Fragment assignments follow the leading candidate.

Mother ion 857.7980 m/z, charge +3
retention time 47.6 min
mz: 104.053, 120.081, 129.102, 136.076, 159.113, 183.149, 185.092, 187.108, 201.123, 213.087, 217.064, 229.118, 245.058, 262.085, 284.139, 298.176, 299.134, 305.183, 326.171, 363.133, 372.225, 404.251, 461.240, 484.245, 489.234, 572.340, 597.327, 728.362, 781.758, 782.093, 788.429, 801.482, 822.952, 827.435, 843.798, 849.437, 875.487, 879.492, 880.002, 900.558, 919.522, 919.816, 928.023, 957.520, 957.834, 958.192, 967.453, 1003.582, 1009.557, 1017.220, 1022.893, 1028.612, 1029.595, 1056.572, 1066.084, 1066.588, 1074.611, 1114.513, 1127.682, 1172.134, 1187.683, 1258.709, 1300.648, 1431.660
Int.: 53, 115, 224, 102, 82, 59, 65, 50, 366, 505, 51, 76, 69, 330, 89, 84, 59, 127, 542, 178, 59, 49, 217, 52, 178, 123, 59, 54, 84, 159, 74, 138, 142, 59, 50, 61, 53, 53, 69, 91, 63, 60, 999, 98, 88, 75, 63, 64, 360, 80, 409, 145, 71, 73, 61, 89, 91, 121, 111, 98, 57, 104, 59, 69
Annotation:
  305.183 y3 +GTK
  572.340 y6 +GPI
  801.482 y8 +TK
  900.558 y9 +V
  1028.612 y10 +Q
  1127.682 y11 +V
  1258.709 y12 +M
  822.952 y16^2+
  879.492 y17^2+ +I
  928.023 y18^2+ +P
  1009.557 y19^2+ +Y
  1066.084 y20^2+ +I
  1172.134 y22^2+ +PD
  781.758 y22^3+
  229.118 b2 +DI
  326.171 b3 +P
  129.102 y1-18
  201.123 a2
  298.176 a3
  185.092 int PD-28
  213.087 int PD
  489.234 int PDIY
  597.327 int PIGSEI
  104.053 imm. M
  136.076 imm. Y
  782.093 y22^3+ M+1
  1066.588 y20^2+ M+1
Plausible peptides:
- DIPDIYPIGSEIMVQVTKGPIGTK	99%
PTMs: none
Error: +2.2 ppm
Explained intensity: 60%
Protein: Ribonuclease G (Amuc_0541, B2UP09)
Position in protein: 103-126
Protein's organism: Akkermansia muciniphila
Neutral mass: 2570.372 Da

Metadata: Taxonomy: Akkermansia muciniphila ATCC BAA-835. The sample: strain: MucT (ATCC BAA-835); material: cells; medium: basal medium; treatment: vehicle control; time: 12 h. Protein cleavage by trypsin. MS/MS on Orbitrap Exploris 480, fragmentation by HCD.